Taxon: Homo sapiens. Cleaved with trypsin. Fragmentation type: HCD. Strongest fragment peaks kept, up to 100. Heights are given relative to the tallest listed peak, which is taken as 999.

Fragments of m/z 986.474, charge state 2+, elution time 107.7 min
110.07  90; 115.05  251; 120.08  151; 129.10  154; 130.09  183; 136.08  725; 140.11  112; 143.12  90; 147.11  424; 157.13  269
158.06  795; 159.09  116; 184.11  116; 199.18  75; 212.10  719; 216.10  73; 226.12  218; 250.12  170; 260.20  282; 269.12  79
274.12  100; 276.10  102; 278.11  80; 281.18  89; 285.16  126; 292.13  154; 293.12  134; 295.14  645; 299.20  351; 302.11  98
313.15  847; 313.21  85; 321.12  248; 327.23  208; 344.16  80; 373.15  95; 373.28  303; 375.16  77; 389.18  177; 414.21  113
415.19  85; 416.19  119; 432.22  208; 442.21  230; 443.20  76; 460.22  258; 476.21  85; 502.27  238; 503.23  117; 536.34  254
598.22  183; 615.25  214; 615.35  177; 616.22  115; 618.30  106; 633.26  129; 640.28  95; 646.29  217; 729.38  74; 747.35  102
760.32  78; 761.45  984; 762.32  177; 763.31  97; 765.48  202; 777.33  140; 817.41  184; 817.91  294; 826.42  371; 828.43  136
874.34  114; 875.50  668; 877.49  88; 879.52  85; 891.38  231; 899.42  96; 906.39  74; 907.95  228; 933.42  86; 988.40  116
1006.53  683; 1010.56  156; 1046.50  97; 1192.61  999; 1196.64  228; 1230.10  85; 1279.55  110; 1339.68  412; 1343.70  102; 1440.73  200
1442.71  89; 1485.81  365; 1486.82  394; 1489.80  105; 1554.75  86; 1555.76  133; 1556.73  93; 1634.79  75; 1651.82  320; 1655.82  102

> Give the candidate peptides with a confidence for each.
1) [+43.0058]-NYPNTFWMNPQYLIK (confident)

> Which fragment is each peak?
imm(F) at 120.08; y1-H2O at 129.10; y1-NH3 at 130.09; imm(Y) at 136.08; y1 at 147.11; b1 at 158.06; imm(W) at 159.09; PN-CO internal at 184.11; PN internal at 212.10; NT internal at 216.10; PQ internal at 226.12; y2 at 260.20; QY internal at 292.13; a2 at 293.12; PNT-H2O internal at 295.14; PNT internal at 313.15; b2 at 321.12; y3 at 373.28; YPN internal at 375.16; PQY internal at 389.18; PNTF internal at 460.22; YPNT internal at 476.21; PQYL internal at 502.27; NPQY internal at 503.23; y4 at 536.34; b5-H2O at 615.25; PQYLI internal at 615.35; b5 at 633.26; PNTFW internal at 646.29; y6 at 761.45; b6-H2O at 762.32; PNTFWM internal at 777.33; y13-H2O^2 at 817.41; y13-NH3^2 at 817.91; y13^2 at 826.42; y7 at 875.50; y14^2 at 907.95; y8 at 1006.53; y9 at 1192.61; y10 at 1339.68; y11 at 1440.73; y13-NH3 at 1634.79; y13 at 1651.82

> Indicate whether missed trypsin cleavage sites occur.
Missed sites: 0.

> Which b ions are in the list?
b1, b2 and b5.